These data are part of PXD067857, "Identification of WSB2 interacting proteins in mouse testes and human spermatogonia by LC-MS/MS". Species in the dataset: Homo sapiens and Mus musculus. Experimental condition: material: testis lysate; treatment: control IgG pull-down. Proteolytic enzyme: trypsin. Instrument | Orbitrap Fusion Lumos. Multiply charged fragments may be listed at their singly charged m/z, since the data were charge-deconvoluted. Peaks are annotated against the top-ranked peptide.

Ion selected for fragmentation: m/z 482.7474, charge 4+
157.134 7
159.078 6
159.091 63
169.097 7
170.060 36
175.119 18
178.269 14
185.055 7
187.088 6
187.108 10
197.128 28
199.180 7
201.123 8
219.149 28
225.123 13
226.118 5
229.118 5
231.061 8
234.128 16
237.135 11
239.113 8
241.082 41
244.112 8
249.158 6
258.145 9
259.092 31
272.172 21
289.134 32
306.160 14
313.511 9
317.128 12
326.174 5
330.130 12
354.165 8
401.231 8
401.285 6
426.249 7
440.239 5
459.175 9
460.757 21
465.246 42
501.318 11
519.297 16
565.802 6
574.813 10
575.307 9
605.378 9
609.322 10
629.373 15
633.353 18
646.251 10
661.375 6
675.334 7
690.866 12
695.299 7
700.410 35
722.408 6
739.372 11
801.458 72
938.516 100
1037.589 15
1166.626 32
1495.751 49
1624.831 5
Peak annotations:
- y1+, 175.12
- y2+, 272.17
- y4+, 501.32
- y5+, 629.37
- y6+, 700.41
- y7+, 801.46
- y7++, 401.23
- y8+, 938.52
- y8+++, 313.51
- y9+, 1037.59
- y9++, 519.30
- y10+, 1166.63
- y11++, 633.35
- y12++, 690.87
- y13+, 1495.75
- y8-H2O++, 460.76
- y10-H2O++, 574.81
- y10-NH3++, 575.31
- y13-H2O++, 739.37
- a2+, 306.16
- internal-VE-CO, 201.12
- internal-VE, 229.12
- internal-DD, 231.06
- internal-VH, 237.14
- internal-HT, 239.11
- internal-VDD, 330.13
- internal-DDVE, 459.18
- internal-VEVH, 465.25
- immonium W, 159.09
Proposed sequence: WFVDDVEVHTAQTKPR (confident, 99%)
Modified residues: none
Calculated mass: 1926.9588 Da
Mass error: +0.9 ppm
Share of listed intensity explained: 61%
Bonds covered: 12 of 15
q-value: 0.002
Observed mass: 1926.960 Da